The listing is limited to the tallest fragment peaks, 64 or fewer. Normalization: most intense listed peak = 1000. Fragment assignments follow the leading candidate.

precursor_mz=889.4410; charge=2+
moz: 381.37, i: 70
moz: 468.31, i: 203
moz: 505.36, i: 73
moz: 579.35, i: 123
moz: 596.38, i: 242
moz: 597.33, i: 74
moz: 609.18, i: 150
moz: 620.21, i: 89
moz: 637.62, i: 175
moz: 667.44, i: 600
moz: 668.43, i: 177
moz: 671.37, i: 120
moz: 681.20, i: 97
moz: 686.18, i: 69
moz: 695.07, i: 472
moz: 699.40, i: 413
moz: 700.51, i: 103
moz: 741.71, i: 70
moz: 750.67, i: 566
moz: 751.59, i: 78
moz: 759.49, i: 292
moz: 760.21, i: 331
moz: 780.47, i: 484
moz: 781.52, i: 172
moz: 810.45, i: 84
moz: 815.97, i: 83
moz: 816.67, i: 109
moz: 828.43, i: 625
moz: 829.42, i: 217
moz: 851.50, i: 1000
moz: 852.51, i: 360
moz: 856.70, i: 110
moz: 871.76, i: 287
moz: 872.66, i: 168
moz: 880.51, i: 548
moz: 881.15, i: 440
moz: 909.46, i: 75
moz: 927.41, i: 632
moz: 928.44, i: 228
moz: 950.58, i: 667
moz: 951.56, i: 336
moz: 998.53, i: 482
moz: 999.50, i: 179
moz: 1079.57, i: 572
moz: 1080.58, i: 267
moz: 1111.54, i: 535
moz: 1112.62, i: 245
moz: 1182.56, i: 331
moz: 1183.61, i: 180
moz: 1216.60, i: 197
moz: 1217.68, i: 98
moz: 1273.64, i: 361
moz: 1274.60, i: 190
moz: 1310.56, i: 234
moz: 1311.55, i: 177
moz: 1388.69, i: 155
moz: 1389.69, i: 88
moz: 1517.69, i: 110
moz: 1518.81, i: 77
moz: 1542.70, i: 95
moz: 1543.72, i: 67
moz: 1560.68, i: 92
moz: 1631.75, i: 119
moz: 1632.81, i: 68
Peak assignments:
381.37	y_3 +YAK
468.31	y_4 +S
596.38	y_5 +Q
667.44	y_6 +A
780.47	y_7 +L
851.50	y_8 +A
950.58	y_9 +V
1079.57	y_10 +E
1216.60	y_11 +H
609.18	y_11++
1273.64	y_12 +G
637.62	y_12++
1388.69	y_13 +D
695.07	y_13++
1517.69	y_14 +E
759.49	y_14++
815.97	y_15++ +I
505.36	b_4
699.40	b_6 +GH
828.43	b_7 +E
927.41	b_8 +V
998.53	b_9 +A
1111.54	b_10 +L
1182.56	b_11 +A
1310.56	b_12 +Q
1560.68	b_14 +SY
1631.75	b_15 +A
579.35	y_5-NH3
681.20	b_6-H2O
810.45	b_7-H2O
909.46	b_8-H2O
1542.70	b_14-H2O
671.37	a_6
880.51	prec-H2O++
597.33	y_5 iso1
668.43	y_6 iso1
700.51	b_6 iso1
781.52	y_7 iso1
829.42	b_7 iso1
852.51	y_8 iso1
928.44	b_8 iso1
951.56	y_9 iso1
999.50	b_9 iso1
1080.58	y_10 iso1
1112.62	b_10 iso1
1183.61	b_11 iso1
1217.68	y_11 iso1
1274.60	y_12 iso1
1311.55	b_12 iso1
1389.69	y_13 iso1
1518.81	y_14 iso1
1632.81	b_15 iso1
Assignment: FIEDGHEVALAQSYAK
How sure: firm
Formula: C80H120N20O26; Theoretical neutral mass: 1776.8683 Da; Precursor mass error: -0.5 ppm; Backbone bonds with an ion: 15 of 15; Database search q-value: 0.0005; Order taken from the database: none

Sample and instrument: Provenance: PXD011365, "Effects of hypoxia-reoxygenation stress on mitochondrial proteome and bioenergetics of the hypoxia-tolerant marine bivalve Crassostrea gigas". Organism of origin: Magallana gigas. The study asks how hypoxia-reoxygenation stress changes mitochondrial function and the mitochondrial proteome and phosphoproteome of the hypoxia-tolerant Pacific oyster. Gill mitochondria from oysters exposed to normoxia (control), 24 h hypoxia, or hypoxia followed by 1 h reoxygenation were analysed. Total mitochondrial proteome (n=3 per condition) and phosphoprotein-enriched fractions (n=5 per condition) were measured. Recorded for this sample: material: gill mitochondria. The digest was prepared with trypsin. Fragmented using CID. The fragment scans are low resolution (about ±0.5 m/z).